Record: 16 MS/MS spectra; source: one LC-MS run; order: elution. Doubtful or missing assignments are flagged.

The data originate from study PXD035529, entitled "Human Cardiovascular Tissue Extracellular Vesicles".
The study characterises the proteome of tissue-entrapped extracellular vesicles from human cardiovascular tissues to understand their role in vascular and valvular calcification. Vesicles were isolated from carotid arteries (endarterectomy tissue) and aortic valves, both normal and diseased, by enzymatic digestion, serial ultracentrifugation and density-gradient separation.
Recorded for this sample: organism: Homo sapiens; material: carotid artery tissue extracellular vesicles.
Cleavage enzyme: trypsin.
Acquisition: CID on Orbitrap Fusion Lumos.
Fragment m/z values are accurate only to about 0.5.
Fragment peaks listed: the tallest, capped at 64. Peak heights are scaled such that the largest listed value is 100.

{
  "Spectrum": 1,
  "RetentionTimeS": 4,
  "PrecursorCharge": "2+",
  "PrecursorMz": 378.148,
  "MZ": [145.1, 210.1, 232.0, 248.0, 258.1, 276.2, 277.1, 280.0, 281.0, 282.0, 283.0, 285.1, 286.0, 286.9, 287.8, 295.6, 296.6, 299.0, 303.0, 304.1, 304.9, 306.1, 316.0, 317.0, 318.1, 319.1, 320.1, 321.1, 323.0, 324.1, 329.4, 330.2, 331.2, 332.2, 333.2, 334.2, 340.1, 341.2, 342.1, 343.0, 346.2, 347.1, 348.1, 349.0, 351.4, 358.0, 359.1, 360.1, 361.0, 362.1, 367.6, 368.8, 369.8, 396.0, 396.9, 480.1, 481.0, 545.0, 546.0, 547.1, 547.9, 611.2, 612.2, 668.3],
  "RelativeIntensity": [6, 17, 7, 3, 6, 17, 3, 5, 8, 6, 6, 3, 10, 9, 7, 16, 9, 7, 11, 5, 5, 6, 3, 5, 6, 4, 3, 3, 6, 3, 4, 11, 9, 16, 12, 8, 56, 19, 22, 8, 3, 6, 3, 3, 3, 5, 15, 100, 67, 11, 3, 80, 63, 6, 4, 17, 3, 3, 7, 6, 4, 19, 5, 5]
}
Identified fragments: {"precursor-H2O²⁺": 368.8, "y5": 611.2, "b5": 480.1, "y2": 276.2, "b4-H2O": 347.1, "b2": 145.1, "y2-H2O": 258.1, "y6": 668.3, "y5+i": 612.2, "b5+i": 481.0}
Plausible peptides:
1) SGGM[Dioxidation]DEK (strong, 85%)

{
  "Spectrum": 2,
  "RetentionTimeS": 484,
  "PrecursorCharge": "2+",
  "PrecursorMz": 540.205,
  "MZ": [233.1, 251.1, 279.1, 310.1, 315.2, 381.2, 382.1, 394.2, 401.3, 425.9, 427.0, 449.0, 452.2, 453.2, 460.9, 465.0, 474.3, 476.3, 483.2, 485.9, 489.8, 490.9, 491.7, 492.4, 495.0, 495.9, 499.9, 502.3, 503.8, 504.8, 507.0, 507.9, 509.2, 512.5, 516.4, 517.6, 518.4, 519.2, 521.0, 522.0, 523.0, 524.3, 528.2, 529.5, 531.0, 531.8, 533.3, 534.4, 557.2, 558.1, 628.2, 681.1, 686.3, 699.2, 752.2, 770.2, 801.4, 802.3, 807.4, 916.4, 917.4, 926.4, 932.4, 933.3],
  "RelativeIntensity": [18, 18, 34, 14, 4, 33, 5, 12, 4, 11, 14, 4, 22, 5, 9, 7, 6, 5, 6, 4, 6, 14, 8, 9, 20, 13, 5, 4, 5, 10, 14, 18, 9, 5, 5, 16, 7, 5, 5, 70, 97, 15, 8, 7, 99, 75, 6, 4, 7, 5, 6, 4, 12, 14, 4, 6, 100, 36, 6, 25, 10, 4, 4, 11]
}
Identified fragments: {"y7": 801.4, "precursor-H2O²⁺": 531.0, "y7+i": 802.3, "b2": 279.1, "y3": 381.2, "y8": 916.4, "a2": 251.1, "b6": 699.2, "y2": 310.1, "y6": 686.3, "b3": 394.2, "b8": 933.3, "y8+i": 917.4, "b7": 770.2, "y3+i": 382.1, "y7²⁺": 401.3, "b6-H2O": 681.1}
Plausible peptides:
1) YDDM[Oxidation]ASAM[Dioxidation]K (strong, 90%)

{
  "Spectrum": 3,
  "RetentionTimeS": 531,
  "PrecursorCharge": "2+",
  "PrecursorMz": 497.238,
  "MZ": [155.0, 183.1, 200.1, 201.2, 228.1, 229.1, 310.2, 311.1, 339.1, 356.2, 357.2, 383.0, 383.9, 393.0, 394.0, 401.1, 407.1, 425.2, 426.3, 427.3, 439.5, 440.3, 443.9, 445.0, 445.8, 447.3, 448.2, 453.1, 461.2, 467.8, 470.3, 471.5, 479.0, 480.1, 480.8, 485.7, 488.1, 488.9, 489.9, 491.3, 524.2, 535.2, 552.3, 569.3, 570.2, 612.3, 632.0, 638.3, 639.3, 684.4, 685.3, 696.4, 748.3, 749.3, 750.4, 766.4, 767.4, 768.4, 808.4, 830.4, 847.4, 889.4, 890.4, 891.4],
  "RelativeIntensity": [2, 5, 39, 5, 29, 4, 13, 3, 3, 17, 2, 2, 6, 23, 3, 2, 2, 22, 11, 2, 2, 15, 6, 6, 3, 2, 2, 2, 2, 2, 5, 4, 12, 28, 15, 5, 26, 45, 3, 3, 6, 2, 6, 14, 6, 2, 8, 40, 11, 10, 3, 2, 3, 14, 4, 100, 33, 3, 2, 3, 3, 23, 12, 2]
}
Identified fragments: {"y6": 766.4, "y5": 638.3, "a2": 200.1, "y6+i": 767.4, "b2": 228.1, "precursor-H2O²⁺": 488.1, "y3": 425.2, "b3": 356.2, "y7²⁺": 440.3, "b5": 569.3, "y6-NH3": 749.3, "y2": 310.2, "y5+i": 639.3, "b6": 684.4, "y4": 524.2, "b5+i": 570.2, "b5-NH3": 552.3, "b4": 470.3, "y6-NH3+i": 750.4, "y6-H2O": 748.3, "b7": 847.4, "b3-NH3": 339.1, "b6+i": 685.3, "b7-NH3": 830.4, "b3+i": 357.2, "y3-H2O": 407.1}
Plausible peptides:
1) NLQNVDM[Dioxidation]K (strong, 90%)

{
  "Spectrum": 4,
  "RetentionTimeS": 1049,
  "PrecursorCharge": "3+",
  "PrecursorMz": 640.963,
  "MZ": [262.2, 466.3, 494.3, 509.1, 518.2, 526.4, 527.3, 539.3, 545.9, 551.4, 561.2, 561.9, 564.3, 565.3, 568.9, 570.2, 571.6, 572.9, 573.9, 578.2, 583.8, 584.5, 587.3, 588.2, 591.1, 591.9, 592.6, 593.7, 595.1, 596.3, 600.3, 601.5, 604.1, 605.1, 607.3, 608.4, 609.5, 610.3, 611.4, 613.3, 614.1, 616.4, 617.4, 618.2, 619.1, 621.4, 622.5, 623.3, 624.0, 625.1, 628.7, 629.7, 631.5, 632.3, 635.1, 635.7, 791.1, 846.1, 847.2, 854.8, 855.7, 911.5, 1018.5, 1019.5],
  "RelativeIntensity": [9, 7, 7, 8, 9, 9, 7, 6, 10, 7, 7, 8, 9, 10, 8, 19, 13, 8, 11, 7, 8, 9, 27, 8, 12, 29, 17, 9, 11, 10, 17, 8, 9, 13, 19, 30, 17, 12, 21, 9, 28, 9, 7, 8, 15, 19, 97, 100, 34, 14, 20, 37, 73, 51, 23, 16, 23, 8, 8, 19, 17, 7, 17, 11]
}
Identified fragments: {"y12-H2O²⁺": 622.5, "y12²⁺": 631.5, "b12-H2O²⁺": 624.0, "precursor-H2O³⁺": 635.1, "y15²⁺": 791.1, "y16²⁺": 854.8, "y11²⁺": 573.9, "y16-H2O²⁺": 846.1, "y17²⁺": 911.5, "b5": 561.2}
Plausible peptides:
1) VLQGM[Dioxidation]VDDGSDDRPAGTR (weak, 40%)

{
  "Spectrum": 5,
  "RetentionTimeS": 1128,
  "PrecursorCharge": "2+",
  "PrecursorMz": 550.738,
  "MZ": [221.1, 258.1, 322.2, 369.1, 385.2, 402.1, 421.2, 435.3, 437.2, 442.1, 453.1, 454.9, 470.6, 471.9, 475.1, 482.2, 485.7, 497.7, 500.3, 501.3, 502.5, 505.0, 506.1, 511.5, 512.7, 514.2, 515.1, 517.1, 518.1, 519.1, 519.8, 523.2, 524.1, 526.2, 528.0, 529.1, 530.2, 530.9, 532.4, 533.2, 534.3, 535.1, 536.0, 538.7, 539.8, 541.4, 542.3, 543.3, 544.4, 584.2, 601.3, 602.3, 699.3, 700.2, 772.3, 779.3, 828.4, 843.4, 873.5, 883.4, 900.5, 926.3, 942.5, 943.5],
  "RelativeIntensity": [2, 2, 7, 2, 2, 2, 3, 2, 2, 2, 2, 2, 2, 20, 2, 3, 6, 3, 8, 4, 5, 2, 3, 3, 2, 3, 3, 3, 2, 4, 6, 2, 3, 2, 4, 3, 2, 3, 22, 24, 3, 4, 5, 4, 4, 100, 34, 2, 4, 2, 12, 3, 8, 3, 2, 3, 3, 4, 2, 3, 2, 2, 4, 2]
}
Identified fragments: {"precursor-H2O²⁺": 541.4, "y7²⁺": 471.9, "y5": 699.3, "b5-NH3": 500.3, "y2": 322.2, "y7": 942.5, "y6": 828.4, "b5": 517.1, "y3": 421.2, "y5+i": 700.2, "b7": 779.3, "y4": 584.2, "b4": 402.1, "y7+i": 943.5}
Plausible peptides:
1) GTNEDM[Dioxidation]VFR (strong, 90%)

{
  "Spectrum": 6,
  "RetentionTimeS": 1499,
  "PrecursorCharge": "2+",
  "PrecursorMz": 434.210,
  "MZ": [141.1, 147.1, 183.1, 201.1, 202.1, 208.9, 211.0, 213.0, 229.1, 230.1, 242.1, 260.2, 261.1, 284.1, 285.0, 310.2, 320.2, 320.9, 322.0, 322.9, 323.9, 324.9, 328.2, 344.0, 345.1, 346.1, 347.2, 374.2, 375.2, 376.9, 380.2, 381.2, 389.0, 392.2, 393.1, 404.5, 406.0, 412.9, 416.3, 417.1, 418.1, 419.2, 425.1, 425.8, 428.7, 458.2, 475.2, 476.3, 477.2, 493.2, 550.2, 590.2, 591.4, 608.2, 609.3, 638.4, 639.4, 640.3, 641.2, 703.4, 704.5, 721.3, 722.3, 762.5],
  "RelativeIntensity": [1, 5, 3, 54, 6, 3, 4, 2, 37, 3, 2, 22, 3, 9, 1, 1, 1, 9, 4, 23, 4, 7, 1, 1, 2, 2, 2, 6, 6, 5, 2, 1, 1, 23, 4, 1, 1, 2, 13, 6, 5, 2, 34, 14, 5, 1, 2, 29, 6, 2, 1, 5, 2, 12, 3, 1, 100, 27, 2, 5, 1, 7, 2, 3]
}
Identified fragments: {"y5": 639.4, "a2": 201.1, "b2": 229.1, "precursor-H2O²⁺": 425.1, "y4": 476.3, "y5+i": 640.3, "b3": 392.2, "y2": 260.2, "b5": 608.2, "b6": 721.3, "b3-H2O": 374.2, "y4+i": 477.2, "b5-H2O": 590.2, "b6-H2O": 703.4, "y1": 147.1, "y6²⁺": 376.9, "b3+i": 393.1, "b5+i": 609.3, "y2-H2O": 242.1, "b6+i": 722.3, "b5-H2O+i": 591.4, "b6-H2O+i": 704.5}
Plausible peptides:
1) DLM[Dioxidation]TDLK (strong, 90%)

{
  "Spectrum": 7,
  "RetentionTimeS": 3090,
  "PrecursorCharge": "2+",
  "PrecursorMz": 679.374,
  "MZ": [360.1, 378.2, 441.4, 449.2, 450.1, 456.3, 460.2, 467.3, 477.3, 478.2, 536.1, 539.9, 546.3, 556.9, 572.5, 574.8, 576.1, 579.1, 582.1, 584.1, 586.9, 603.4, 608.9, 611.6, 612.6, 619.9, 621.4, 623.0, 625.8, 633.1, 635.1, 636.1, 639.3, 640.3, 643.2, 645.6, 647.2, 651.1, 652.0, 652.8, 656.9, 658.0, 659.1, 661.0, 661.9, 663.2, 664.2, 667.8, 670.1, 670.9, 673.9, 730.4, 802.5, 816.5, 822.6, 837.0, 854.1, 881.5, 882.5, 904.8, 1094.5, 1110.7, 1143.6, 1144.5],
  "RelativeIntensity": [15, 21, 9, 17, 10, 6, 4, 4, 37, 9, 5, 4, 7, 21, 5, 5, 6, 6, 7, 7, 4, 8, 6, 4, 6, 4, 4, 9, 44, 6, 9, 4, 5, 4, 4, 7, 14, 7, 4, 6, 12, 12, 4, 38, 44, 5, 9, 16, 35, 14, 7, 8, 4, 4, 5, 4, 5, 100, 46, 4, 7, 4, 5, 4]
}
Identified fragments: {"y8": 881.5, "y8+i": 882.5, "b4": 477.3, "precursor-H2O²⁺": 670.1, "b3": 378.2, "a4": 449.2, "b3-H2O": 360.1, "y8²⁺": 441.4, "b4+i": 478.2, "y11²⁺": 623.0, "a5": 546.3, "y10": 1143.6, "y4": 460.2, "y10+i": 1144.5}
Plausible peptides:
1) LTM[Dioxidation]VPPNIAELK (strong, 90%)

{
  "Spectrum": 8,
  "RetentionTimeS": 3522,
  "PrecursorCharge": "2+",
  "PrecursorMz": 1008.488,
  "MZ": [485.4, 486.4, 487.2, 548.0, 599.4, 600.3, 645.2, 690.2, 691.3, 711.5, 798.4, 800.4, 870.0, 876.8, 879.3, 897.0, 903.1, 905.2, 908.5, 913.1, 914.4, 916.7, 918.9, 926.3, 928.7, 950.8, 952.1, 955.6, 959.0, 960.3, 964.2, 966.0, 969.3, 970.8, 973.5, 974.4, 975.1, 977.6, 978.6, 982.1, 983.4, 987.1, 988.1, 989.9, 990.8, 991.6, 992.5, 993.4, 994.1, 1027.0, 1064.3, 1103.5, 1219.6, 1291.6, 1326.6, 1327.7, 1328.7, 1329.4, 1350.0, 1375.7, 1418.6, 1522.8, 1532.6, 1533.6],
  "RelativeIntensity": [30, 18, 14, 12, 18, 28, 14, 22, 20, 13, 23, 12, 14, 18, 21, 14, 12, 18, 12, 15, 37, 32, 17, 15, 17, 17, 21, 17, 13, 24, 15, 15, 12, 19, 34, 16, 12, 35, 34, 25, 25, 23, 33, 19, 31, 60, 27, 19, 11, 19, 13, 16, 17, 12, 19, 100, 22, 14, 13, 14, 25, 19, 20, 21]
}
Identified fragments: {"b9-NH3": 973.5, "y4": 485.4, "y7": 798.4, "b6": 690.2, "y12": 1326.6, "y5": 599.4, "b10": 1103.5, "b9-NH3+i": 974.4}
Plausible peptides:
1) DM[Dioxidation]ALNIGNEIDAQNPQIK (very weak, 35%)

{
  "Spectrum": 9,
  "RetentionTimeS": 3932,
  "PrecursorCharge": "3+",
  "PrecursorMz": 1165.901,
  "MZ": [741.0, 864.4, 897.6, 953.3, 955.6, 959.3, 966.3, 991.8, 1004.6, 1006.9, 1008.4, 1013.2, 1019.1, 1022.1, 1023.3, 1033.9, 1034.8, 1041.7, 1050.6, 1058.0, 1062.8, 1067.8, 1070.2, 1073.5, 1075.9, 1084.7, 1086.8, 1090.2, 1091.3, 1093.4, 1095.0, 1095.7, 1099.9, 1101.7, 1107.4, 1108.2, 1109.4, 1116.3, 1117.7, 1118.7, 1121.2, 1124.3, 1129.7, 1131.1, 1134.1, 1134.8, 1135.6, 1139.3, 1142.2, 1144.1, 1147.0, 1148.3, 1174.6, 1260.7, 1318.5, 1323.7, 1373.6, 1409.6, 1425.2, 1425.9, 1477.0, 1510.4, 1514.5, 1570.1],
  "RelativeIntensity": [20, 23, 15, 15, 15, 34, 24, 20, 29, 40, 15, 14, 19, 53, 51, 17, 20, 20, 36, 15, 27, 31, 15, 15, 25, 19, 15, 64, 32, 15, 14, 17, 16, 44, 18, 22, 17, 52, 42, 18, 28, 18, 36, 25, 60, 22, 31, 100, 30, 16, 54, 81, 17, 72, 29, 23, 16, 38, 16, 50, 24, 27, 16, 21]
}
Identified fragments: no assignments
Plausible peptides: no reliable match

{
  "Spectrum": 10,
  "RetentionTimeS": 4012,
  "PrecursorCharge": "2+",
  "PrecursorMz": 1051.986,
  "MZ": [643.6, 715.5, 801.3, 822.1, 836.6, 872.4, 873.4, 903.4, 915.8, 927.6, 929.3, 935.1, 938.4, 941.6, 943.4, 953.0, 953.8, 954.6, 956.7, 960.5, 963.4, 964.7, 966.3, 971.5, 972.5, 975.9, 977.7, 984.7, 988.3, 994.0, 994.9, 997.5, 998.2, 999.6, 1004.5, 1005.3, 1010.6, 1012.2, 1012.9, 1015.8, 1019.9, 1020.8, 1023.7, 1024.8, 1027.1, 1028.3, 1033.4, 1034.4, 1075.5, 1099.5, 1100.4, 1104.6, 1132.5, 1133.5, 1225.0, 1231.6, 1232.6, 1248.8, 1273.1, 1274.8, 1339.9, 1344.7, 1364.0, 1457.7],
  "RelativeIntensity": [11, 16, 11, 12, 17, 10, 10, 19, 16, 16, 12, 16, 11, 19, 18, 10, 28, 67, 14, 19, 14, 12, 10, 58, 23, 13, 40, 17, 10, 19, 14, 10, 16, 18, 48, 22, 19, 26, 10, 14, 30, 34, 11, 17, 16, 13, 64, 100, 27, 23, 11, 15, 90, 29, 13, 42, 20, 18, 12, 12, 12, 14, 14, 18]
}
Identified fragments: {"y10": 1132.5, "b9-NH3": 954.6, "b9": 971.5, "y8": 1004.5, "y11": 1231.6, "y10+i": 1133.5, "y9": 1075.5, "b9+i": 972.5, "b11": 1099.5, "y11+i": 1232.6, "b10-H2O": 1010.6, "y13": 1457.7, "y12": 1344.7, "b11+i": 1100.4, "b8": 872.4}
Plausible peptides:
1) DSNTDILLVGAPM[Dioxidation]YM[Oxidation]GTEK (very weak, 35%)

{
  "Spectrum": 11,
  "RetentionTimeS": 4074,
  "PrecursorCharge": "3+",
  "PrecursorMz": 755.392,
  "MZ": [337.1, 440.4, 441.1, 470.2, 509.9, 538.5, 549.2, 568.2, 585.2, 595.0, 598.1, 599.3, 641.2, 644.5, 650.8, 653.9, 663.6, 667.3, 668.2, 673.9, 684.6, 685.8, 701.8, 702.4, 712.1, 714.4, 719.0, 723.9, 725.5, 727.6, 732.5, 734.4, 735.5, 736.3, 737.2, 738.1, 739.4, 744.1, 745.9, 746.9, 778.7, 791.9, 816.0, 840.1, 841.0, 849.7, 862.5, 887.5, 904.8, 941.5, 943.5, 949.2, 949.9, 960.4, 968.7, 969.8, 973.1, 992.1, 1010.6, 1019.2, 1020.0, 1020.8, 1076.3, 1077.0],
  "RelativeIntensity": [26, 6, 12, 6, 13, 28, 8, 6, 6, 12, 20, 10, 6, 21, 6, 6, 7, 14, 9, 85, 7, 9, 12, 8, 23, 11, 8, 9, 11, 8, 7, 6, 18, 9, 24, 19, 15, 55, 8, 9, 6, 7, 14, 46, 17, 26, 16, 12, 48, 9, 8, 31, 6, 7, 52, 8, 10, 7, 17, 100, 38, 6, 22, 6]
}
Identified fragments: {"y18²⁺": 1019.2, "y17²⁺": 968.7, "y16²⁺": 904.8, "y15²⁺": 840.1, "y10²⁺": 538.5, "y19²⁺": 1076.3, "y12²⁺": 644.5, "y8 or b7": 862.5, "y9²⁺": 509.9, "y11²⁺": 595.0, "y13²⁺ or b12²⁺": 701.8, "b8-NH3": 960.4, "b5-H2O": 568.2}
Plausible peptides:
1) INTQEYLDVLGRP[Oxidation]M[Oxidation]VLAGDK (moderate, 65%)

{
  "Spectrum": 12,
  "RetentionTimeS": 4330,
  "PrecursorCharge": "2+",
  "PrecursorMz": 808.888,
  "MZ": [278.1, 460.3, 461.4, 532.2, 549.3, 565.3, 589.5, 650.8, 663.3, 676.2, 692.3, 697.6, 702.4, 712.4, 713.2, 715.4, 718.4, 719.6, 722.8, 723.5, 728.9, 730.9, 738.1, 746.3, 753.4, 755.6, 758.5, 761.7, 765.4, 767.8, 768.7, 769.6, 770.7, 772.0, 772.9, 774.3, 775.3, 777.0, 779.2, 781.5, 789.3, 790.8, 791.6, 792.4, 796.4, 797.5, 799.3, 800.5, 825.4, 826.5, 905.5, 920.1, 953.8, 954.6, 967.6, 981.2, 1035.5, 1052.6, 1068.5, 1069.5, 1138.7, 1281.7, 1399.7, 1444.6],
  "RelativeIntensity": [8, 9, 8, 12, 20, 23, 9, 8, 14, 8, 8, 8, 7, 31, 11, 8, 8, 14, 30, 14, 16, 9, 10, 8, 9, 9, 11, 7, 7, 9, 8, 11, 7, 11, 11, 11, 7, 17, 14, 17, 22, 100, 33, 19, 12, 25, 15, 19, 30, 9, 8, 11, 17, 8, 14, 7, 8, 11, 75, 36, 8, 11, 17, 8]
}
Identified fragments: {"y9": 1068.5, "y9+i": 1069.5, "y6": 712.4, "y7": 825.4, "y5": 565.3, "b5": 549.3, "b7": 792.4, "b12": 1399.7, "b6": 663.3, "b5-NH3": 532.2, "b7-H2O": 774.3, "b9": 1052.6, "y11": 1281.7, "y13²⁺": 758.5, "y7+i": 826.5, "b9-NH3": 1035.5, "b8": 905.5}
Plausible peptides:
1) TSM[Oxidation]NVNEIFM[Dioxidation]AIAK (strong, 85%)

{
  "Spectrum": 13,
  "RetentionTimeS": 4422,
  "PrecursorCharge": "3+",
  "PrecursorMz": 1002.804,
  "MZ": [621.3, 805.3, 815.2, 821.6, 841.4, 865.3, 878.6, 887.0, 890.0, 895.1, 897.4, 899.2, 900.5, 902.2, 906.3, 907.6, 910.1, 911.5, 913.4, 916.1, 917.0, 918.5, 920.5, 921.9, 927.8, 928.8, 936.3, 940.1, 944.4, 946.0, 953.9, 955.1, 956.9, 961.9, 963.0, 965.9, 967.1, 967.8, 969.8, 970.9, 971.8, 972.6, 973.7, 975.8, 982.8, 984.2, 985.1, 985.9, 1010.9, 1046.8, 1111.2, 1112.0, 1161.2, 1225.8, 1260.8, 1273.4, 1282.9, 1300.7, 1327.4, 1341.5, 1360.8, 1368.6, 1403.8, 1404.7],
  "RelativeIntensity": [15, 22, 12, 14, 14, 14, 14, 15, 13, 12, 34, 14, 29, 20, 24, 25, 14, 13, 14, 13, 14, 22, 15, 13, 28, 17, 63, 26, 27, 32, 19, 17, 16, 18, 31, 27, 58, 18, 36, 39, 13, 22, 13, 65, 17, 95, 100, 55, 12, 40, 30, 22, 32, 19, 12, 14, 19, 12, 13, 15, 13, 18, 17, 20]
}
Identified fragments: {"y18²⁺": 975.8, "y27³⁺": 936.3, "y20²⁺": 1046.8, "y28³⁺": 969.8, "b9-H2O": 897.4, "y21²⁺": 1111.2, "y17²⁺": 940.1, "y24²⁺": 1282.9, "y27²⁺": 1403.8, "y5": 621.3, "y19²⁺": 1010.9}
Plausible peptides:
1) VTAGNDEVEAAAQAAGIHDAIM[Dioxidation]AFPEGYR (very weak, 30%)

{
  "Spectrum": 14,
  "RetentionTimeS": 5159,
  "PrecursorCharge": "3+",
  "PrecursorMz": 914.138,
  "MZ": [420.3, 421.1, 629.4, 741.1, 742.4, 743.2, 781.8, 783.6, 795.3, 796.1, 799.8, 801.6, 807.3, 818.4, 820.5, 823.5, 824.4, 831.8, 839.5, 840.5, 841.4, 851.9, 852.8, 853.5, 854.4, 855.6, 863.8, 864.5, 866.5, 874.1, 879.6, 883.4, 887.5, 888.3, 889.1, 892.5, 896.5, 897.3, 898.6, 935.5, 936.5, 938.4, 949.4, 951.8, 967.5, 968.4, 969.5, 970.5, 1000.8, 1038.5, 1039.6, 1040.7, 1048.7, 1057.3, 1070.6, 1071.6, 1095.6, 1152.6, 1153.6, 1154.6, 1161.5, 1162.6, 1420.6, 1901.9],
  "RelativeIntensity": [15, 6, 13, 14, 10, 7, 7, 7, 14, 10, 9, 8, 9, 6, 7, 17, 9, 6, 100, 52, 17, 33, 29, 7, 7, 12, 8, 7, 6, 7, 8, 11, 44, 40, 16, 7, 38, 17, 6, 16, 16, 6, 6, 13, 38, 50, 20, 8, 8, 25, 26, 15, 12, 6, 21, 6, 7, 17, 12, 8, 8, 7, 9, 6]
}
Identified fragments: {"y7": 839.5, "y7+i": 840.5, "y8": 968.4, "y18²⁺": 887.5, "b8": 967.5, "y17²⁺ or b17²⁺": 851.9, "y9": 1039.6, "b9": 1038.5, "y8+i": 969.5, "y10 or b11": 1152.6, "y16²⁺": 823.5, "y19-H2O²⁺ or y19-NH3²⁺": 935.5, "y7²⁺": 420.3, "y9+i": 1040.7, "b6": 741.1, "y15²⁺ or b16²⁺": 795.3, "b19²⁺": 951.8, "y5": 629.4, "b14": 1420.6, "y20²⁺": 1000.8, "b10": 1095.6, "y21²⁺": 1057.3, "b8-H2O": 949.4, "b19": 1901.9}
Plausible peptides:
1) M[Dioxidation]EYDGILIAGGPGNPALAEPLIQNVR (moderate, 75%)

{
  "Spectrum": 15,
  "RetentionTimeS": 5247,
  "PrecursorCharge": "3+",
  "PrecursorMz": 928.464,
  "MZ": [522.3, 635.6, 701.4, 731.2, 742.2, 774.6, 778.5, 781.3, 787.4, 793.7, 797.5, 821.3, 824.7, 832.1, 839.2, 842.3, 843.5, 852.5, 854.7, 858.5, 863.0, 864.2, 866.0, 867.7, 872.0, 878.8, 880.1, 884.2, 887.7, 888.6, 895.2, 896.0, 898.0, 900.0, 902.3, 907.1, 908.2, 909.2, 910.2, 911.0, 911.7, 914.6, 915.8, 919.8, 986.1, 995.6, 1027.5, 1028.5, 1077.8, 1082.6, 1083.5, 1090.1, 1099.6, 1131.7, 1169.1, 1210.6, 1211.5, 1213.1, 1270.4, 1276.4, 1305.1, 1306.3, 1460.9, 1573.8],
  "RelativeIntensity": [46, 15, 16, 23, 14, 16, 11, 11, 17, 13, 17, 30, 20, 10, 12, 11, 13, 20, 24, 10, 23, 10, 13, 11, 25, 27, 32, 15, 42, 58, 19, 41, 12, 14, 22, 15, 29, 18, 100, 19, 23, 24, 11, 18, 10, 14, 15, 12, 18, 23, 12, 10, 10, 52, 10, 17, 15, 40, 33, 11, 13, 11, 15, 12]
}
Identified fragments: {"b22²⁺": 1131.7, "y4": 522.3, "b23²⁺": 1213.1, "y7": 821.3, "y16²⁺": 878.8, "b9": 914.6, "y10": 1082.6, "b14²⁺": 731.2, "b17²⁺": 895.2, "b15²⁺ or a8": 787.4, "y11": 1210.6, "y15²⁺": 797.5, "b10": 1027.5, "y11+i": 1211.5, "y5": 635.6, "b14": 1460.9, "y9": 995.6, "b25²⁺": 1305.1, "b15": 1573.8, "y10+i": 1083.5, "b15-H2O²⁺": 778.5}
Plausible peptides:
1) VSPETVDSVIM[Dioxidation]GNVLQSSSDAIYLAR (weak, 40%)

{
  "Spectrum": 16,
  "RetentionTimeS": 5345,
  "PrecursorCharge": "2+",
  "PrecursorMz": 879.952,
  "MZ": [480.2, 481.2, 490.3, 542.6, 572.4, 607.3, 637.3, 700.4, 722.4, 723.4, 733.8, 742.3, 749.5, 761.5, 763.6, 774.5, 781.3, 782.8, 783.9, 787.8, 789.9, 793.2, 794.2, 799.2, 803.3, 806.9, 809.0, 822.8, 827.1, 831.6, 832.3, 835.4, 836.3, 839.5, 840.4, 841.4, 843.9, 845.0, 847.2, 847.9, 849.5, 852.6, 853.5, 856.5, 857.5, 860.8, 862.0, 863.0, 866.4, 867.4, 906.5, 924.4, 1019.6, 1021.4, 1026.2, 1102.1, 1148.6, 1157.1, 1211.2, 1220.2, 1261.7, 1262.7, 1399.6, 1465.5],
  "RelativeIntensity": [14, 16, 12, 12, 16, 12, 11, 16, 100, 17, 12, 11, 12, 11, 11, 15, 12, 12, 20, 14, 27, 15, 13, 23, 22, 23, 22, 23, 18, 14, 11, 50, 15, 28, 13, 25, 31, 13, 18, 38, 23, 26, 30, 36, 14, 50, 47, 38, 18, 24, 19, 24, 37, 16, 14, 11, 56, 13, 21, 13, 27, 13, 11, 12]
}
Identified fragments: {"y6": 722.4, "y10": 1148.6, "y7": 835.4, "y9": 1019.6, "y11": 1261.7, "b9": 924.4, "b9-H2O": 906.5, "y6+i": 723.4, "y7+i": 836.3, "b5-H2O": 480.2, "y11+i": 1262.7}
Plausible peptides:
1) EPAAEIEALLGM[Dioxidation]DLVR (very weak, 35%)